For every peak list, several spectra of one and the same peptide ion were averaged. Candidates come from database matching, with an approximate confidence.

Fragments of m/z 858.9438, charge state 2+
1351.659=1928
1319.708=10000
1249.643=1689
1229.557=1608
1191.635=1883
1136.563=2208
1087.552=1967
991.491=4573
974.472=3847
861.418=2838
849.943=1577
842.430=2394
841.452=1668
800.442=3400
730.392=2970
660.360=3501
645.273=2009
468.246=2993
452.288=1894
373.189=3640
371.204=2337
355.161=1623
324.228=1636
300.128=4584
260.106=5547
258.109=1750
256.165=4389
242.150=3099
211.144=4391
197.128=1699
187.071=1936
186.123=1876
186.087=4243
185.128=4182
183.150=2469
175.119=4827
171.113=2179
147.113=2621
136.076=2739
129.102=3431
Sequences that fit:
1. ADAPLIQWD[Oxidation]ATSATLK (prob. 90%)
Formula: C76H121N19O26
Calculated monoisotopic mass: 1715.8730 Da
Matched intensity: 19%
Source protein: Cytidine deaminase (cdd, P0ABF6)
Residues: 266-281
Protein's organism: Escherichia coli
Residues whose order the peaks leave open: A1-D2, Q7-L15
Matched peaks: y1-H2O (129.10), y1 (147.11), b2 (187.07), b3 (258.11), b4 (355.16), b5 (468.25), y13^2+ (730.39), p-H2O^2+ (849.94), y10 (1136.56), y11 (1249.64)

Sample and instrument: The biological material was derived from Escherichia coli. Precursors were fragmented using HCD.